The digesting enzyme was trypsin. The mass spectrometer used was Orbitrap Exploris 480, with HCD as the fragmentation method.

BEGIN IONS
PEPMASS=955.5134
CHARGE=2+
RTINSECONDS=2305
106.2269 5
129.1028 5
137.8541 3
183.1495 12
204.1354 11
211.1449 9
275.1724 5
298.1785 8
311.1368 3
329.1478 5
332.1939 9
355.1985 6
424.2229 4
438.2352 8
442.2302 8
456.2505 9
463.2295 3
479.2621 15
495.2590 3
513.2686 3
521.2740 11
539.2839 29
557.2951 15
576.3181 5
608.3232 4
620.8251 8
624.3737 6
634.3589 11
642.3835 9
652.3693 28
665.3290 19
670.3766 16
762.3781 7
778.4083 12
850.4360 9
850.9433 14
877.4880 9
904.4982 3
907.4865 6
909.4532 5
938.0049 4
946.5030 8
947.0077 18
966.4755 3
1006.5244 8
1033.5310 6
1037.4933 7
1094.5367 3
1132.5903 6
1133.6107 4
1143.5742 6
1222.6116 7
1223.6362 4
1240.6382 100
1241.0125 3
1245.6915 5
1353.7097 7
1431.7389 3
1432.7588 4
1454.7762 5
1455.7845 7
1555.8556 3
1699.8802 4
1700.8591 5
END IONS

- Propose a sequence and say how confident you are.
  PLSGTTIPHEVIGEFGAGK
Posterior probability: 0.99
Lower-ranked matches: none

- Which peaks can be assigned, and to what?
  {"y1-H2O": 129.1028, "a2": 183.1495, "y2": 204.1354, "b2": 211.1449, "y3": 275.1724, "b3": 298.1785, "y4": 332.1939, "b4": 355.1985, "b5-H2O": 438.2352, "b5": 456.2505, "int PHEV": 463.2295, "y5": 479.2621, "y10-NH3(2+)": 495.2590, "b6-H2O": 539.2839, "b6": 557.2951, "int PHEVI": 576.3181, "y12(2+)": 620.8251, "a7": 642.3835, "b7-H2O": 652.3693, "y7": 665.3290, "b7": 670.3766, "y8": 778.4083, "y17(2+)": 850.4360, "y17(2+) M+1": 850.9433, "y9": 877.4880, "b9": 904.4982, "prec-H2O(2+)": 946.5030, "prec-NH3(2+)": 947.0077, "y10": 1006.5244, "b10": 1033.5310, "b11": 1132.5903, "y11": 1143.5742, "y12-H2O": 1222.6116, "y12": 1240.6382, "b12": 1245.6915, "y13": 1353.7097, "b14": 1431.7389, "y14": 1454.7762, "y14 M+1": 1455.7845, "y17": 1699.8802}

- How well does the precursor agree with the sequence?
  The theoretical value, m/z 955.5045, yields a relative error of +9.3 ppm.

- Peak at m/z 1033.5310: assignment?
  The ion at m/z 1033.5310 is b10, corresponding to the first 10 residues (PLSGTTIPHE), charge 1+.

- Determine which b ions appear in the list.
  b2, b3, b4, b5, b6, b7, b9, b10, b11, b12 and b14.